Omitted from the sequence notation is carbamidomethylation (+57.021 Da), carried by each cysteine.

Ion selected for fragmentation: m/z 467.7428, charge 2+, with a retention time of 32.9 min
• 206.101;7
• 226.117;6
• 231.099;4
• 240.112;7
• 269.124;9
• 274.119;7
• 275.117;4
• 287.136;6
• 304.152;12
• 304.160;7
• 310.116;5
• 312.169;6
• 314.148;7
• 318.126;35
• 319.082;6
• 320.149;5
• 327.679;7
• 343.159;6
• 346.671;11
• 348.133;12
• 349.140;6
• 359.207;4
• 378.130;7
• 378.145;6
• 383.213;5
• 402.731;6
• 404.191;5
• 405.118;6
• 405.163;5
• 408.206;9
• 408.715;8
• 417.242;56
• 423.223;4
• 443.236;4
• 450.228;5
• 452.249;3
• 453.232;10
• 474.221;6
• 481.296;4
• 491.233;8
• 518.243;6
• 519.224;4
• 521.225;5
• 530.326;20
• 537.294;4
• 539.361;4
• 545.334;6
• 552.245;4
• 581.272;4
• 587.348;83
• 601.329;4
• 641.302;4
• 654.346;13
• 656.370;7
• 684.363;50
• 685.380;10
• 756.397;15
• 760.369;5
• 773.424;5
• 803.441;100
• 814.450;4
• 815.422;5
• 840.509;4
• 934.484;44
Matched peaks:
304.160 y(2) +ER
417.242 y(3) +I
530.326 y(4) +I
587.348 y(5) +G
656.370 y(6) +S[Dehydrated]
803.441 y(7) +F
348.133 b(3) +MFS[Dehydrated]
405.163 b(4) +G
518.243 b(5) +I
760.369 b(7) +IE
287.136 y(2)-NH3
320.149 a(3)
934.484 p
274.119 internal FS[Dehydrated]G
Likeliest peptide: MFS[Dehydrated]GIIER (confidence 85%)
Calculated monoisotopic mass: 933.4742 Da | Share of listed intensity explained: 49% | Backbone bonds with an ion: 7 of 7 | Taxon: Caulobacter vibrioides | Order not fixed by the main ion series: none

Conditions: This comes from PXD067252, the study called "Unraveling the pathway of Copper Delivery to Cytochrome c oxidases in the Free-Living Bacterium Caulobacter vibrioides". The sample was sourced from Caulobacter vibrioides NA1000. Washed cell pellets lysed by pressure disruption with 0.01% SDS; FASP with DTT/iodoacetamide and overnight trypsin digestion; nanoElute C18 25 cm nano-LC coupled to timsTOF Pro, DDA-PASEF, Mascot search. Sample conditions: strain: NA1000; material: whole cells. Enzyme used for proteolysis: trypsin. Analysis was carried out on timsTOF Pro.